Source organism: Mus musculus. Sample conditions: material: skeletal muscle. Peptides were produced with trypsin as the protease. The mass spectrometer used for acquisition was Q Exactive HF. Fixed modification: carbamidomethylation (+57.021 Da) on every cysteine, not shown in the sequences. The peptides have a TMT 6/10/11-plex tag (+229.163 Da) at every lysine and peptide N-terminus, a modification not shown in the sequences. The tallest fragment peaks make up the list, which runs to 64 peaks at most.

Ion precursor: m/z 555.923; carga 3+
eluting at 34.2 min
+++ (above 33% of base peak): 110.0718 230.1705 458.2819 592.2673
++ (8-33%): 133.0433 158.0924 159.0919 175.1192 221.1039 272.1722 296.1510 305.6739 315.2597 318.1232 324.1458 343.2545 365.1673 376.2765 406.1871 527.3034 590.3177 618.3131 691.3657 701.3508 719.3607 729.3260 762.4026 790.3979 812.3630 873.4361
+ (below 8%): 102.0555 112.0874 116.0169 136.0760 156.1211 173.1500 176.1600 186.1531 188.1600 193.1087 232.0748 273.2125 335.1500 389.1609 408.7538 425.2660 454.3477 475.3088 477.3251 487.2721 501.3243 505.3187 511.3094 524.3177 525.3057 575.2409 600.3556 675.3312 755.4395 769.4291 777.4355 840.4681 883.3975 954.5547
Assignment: LDCTAM(+15.99)HWACR
Assignment confidence: almost certain
Elemental formula: C66[13C]4H109N20[15N]O20S3
Cleavages seen: 10 of 10
Peak labels: immonium H 110.07, immonium R-NH3 112.09, immonium C(cam) 133.04, y1-NH3 158.09, immonium W 159.09, y1 175.12, intact tag 230.17, internal-AC 232.07, internal-HW-CO 296.15, a1 315.26, y2-NH3 318.12, internal-HW 324.15, y2 335.15, b1 343.25, y5 2+ 365.17, y3-NH3 389.16, y3 406.19, b2 458.28, y4-NH3 575.24, a3 590.32, y4 592.27, b3 618.31, a4 691.37, b4-H2O 701.35, b4 719.36, y5 729.33, a5 762.40, b5 790.40, y6-CH4SO 812.36, b6-CH4SO 873.44, y7-CH4SO 883.40